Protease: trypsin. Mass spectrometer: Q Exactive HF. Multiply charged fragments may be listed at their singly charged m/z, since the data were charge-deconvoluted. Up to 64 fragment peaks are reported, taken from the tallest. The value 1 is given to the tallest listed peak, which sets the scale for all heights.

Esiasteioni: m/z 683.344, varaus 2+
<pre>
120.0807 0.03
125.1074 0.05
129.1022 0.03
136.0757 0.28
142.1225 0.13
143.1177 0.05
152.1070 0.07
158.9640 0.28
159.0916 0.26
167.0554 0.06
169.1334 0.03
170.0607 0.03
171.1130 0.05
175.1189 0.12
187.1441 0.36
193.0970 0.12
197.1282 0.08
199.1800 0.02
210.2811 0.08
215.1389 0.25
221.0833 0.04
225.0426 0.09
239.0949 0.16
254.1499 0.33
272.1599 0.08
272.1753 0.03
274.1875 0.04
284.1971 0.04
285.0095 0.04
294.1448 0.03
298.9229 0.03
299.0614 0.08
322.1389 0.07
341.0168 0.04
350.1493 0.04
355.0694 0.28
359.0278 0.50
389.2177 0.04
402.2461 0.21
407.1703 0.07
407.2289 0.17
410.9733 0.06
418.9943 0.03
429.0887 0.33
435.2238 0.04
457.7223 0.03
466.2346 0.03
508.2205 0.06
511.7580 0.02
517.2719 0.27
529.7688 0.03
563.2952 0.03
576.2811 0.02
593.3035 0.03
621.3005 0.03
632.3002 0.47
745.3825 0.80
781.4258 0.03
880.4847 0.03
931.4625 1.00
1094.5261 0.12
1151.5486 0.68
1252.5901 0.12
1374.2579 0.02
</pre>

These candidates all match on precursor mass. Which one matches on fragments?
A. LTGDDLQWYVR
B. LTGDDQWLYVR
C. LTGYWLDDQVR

C
Matched b and y fragment ions: 8 for A, 8 for B and 16 for C.

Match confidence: very high, 99%
What each peak is:
y1	175.1189
y2	274.1875
y3	402.2461
y4	517.2719
y5	632.3002
y6	745.3825
y7	931.4625
y7^2	466.2346
y8	1094.5261
y9	1151.5486
y9^2	576.2811
y10	1252.5901
b2	215.1389
b3	272.1599
b4	435.2238
b5	621.3005
y7-NH3^2	457.7223
b2-H2O	197.1282
b3-H2O	254.1499
a2	187.1441
a4	407.2289
a5	593.3035
int(TGY)	322.1389
int(YW)	350.1493
int(GYW)	407.1703
int(TGYW)	508.2205
imm(Y)	136.0757
imm(W)	159.0916